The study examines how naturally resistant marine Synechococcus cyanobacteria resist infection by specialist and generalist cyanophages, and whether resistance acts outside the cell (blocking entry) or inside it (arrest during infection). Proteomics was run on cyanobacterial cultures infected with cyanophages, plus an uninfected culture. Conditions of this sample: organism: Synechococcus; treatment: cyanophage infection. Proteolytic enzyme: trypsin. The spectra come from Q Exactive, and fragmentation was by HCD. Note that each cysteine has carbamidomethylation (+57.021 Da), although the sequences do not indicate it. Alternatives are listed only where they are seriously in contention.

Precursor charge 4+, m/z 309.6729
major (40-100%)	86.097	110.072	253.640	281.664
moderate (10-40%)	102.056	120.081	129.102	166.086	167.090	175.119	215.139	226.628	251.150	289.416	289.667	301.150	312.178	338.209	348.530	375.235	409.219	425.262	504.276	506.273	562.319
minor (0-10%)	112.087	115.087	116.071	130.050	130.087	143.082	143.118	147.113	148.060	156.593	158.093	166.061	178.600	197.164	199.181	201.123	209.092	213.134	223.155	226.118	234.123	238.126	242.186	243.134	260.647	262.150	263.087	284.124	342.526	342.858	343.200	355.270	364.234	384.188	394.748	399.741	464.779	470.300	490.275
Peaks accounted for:
Imm-L/I	86.097
y(4)^2	281.664
Imm-H	110.072
y(1)	175.119
y(3)	425.262
y(2)	312.178
y(5)^2	338.209
int(LH)	251.150
y(4)	562.319
b(3)	301.150
y(6)^2	394.748
b(4)-64	384.188
b(3)-17	284.124
y(3)^2	213.134
int(LH-28)	223.155
y(2)^2	156.593
int(LLH)	364.234
y(1)-17	158.093
Imm-R-17	112.087
b(2)-18	226.118
Plausible peptides:
#1 KN(deam)GM(ox)LLHIHR (probable)
Theoretical neutral mass: 1234.6605 Da; Mass error: +1.6 ppm; Backbone bonds with an ion: 7 of 9; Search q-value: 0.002